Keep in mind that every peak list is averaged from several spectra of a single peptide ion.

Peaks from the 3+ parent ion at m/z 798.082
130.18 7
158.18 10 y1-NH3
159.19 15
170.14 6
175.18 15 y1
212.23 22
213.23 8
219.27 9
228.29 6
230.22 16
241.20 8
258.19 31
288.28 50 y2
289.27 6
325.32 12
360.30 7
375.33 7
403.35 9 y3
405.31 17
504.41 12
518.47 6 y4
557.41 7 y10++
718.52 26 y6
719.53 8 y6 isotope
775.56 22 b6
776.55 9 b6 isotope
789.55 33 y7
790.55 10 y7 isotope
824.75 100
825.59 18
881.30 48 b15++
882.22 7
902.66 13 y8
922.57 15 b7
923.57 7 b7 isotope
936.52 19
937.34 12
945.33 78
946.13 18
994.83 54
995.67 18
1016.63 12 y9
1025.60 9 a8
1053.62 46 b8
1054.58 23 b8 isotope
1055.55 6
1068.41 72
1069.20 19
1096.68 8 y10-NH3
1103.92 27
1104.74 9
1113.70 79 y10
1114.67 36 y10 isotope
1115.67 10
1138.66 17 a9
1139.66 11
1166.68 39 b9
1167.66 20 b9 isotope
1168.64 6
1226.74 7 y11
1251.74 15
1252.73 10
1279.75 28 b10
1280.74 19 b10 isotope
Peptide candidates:
1. FNRLEDFMILPNLASIDDIR (high, 99%)
Bond coverage: 14 of 19 | Stretches of unproven order: F1-D6

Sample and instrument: The sample was obtained from Zea mays. MS/MS fragmentation: HCD. MS2 resolution: low (0.5 m/z tolerance).